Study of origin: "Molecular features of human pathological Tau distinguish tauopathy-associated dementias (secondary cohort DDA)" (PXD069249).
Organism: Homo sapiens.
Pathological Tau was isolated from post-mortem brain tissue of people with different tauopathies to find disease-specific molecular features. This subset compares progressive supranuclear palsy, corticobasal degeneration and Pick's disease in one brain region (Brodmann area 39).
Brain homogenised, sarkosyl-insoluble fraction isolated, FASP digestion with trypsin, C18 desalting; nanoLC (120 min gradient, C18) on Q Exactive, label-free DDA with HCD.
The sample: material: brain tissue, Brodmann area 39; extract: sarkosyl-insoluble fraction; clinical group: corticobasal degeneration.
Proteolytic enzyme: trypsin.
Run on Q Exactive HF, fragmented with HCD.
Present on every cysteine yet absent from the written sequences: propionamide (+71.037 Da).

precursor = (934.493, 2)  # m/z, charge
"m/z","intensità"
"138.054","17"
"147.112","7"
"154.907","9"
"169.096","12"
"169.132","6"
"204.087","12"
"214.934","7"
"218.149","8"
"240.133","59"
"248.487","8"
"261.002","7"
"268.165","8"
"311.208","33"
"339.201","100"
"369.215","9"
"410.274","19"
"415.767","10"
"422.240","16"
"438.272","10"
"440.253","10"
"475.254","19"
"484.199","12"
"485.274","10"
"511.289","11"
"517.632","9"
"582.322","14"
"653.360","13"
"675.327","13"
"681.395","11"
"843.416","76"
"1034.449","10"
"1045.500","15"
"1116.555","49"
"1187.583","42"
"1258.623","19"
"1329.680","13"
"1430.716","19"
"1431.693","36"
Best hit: VPAAVTAAAATTPAAEDAAAK
Certainty: 99%
Molecular formula: C80H134N22O29
Calculated mass: 1866.9687 Da
Share of listed intensity explained: 74%
Bonds covered: 13 of 20
Organism: Homo sapiens
Measured neutral mass: 1866.971 Da
Peptide ends: one end was not made by the enzyme
Matched peaks:
m/z 147.112: y1
m/z 218.149: y2
m/z 475.254: y5
m/z 675.327: y7
m/z 843.416: y9
m/z 1045.500: y11
m/z 1116.555: y12
m/z 1187.583: y13
m/z 1258.623: y14
m/z 1329.680: y15
m/z 1430.716: y16
m/z 268.165: b3
m/z 339.201: b4
m/z 438.272: b5
m/z 681.395: b8
m/z 169.132: a2
m/z 311.208: a4
m/z 410.274: a5
m/z 169.096: int PA
m/z 240.133: int PAA
m/z 484.199: int PAAED
m/z 511.289: int PAAVTA